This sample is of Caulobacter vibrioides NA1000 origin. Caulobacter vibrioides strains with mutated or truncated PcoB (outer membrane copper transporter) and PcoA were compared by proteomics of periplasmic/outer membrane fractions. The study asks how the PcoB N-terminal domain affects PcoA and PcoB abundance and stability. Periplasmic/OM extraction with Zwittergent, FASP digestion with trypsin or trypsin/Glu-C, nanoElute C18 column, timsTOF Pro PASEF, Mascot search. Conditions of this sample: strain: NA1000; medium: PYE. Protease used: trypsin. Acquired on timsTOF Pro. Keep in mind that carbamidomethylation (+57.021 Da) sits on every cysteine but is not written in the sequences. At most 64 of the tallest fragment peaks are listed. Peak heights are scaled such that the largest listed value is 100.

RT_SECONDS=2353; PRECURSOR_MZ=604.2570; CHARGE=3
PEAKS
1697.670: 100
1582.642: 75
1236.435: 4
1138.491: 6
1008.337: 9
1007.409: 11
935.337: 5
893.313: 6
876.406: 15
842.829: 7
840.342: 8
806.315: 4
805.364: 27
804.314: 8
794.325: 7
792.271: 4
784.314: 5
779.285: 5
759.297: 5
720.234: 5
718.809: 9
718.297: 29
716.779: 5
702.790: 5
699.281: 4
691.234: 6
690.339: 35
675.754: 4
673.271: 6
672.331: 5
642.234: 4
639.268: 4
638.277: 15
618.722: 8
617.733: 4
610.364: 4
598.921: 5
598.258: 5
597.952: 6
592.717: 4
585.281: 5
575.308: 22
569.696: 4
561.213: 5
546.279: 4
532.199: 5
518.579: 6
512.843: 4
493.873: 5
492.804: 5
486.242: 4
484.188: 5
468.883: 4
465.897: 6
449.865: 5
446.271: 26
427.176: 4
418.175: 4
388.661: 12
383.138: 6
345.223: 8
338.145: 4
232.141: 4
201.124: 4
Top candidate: IDFCHMMADDETLGR - 0.99
Mods: only the fixed ones | Formula: C74H115N21O26S3 | Calculated monoisotopic mass: 1809.7484 Da | Precursor mass error: +0.4 ppm | Bonds covered: 13 of 14 | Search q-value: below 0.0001 | Taxon: Caulobacter vibrioides | Residues the ladder does not order: G14-R15
Annotated peaks: y2 = 232.141 | y3 = 345.223 | y4 = 446.271 | y5 = 575.308 | y6 = 690.339 | y7 = 805.364 | y8 = 876.406 | y10 = 1138.491 | y11²⁺ = 638.277 | y12²⁺ = 718.297 | y13 = 1582.642 | y14 = 1697.670 | b5 = 673.271 | b6 = 804.314 | b9²⁺ = 561.213 | b10 = 1236.435 | b10²⁺ = 618.722 | y6-H2O = 672.331 | y14-H2O²⁺ = 840.342 | a2 = 201.124 | precursor-H2O³⁺ = 598.258